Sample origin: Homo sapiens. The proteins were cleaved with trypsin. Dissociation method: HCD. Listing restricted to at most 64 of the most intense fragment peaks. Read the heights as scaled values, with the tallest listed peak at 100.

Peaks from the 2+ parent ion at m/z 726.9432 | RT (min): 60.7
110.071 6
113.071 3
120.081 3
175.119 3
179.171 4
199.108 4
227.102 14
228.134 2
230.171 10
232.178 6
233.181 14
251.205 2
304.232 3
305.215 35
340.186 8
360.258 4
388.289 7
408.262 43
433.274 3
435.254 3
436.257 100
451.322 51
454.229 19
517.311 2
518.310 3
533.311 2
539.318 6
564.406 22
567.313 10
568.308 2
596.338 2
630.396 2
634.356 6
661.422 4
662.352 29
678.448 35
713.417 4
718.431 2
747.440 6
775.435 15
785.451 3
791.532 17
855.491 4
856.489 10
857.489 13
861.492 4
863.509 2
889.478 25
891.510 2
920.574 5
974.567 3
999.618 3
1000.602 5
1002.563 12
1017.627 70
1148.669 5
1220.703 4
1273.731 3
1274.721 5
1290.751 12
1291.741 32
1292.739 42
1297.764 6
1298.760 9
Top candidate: [+304.2071]-MPEINIK[+304.2071] (very high)
PTMs: a TMTpro tag on the N-terminus and a TMTpro tag on K7; Precursor error: +3.5 ppm; Intensity explained: 69%
Interpreted peaks:
mz,ion
451.322,y1
564.406,y2
678.448,y3
791.532,y4
920.574,y5
1017.627,y6
436.257,b1
533.311,b2
662.352,b3
775.435,b4
889.478,b5
1002.563,b6
661.422,y3-NH3
999.618,y6-H2O
1000.602,y6-NH3
408.262,a1
634.356,a3
747.440,a4
974.567,a6
718.431,parent-NH3 2+
199.108,internal PE-CO
227.102,internal PE
228.134,internal IN
340.186,internal PEI
454.229,internal PEIN
567.313,internal PEINI
305.215,cleaved tag